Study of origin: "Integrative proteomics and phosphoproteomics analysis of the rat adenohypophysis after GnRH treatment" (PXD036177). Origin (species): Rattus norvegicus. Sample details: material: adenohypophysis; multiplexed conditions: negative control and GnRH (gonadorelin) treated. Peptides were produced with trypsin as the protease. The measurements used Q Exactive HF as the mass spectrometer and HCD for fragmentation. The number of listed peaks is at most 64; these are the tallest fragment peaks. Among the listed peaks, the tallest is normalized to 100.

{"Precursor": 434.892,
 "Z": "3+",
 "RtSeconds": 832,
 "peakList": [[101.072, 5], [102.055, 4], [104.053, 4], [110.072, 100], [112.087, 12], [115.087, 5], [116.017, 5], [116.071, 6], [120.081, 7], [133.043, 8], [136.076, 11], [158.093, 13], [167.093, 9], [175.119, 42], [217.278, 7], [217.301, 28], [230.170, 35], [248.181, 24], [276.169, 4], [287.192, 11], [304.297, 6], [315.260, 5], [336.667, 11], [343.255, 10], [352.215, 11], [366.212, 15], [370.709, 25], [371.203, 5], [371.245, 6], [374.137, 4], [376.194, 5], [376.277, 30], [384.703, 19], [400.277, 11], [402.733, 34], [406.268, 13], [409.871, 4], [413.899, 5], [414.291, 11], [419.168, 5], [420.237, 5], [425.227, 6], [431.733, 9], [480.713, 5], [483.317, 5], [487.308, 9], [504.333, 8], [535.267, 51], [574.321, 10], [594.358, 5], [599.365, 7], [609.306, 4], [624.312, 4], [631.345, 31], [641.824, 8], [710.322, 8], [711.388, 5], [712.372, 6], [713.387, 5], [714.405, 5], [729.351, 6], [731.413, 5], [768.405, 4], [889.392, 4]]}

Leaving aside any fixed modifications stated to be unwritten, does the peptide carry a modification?
Yes, record a TMT 6/10/11-plex tag on the N-terminus, carbamidomethylation on C3 and carbamidomethylation on C7.

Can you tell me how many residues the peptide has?
It has 9 residues.

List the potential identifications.
(tmt)-LAC(cam)GHVC(cam)TR
Certainty: firm, 99%

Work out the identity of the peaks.
175.119: y1, 276.169: y2, 535.267: y4, 336.667: y5²⁺, 729.351: y6, 889.392: y7, 480.713: y8²⁺, 343.255: b1, 414.291: b2, 574.321: b3, 631.345: b4, 768.405: b5, 384.703: b5²⁺, 158.093: y1-NH3, 419.168: y3-NH3, 425.227: b6-H2O²⁺, 315.260: a1, 110.072: immonium H, 112.087: immonium R-NH3, 133.043: immonium C(cam), 230.170: cleaved tag

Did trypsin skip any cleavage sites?
There are none.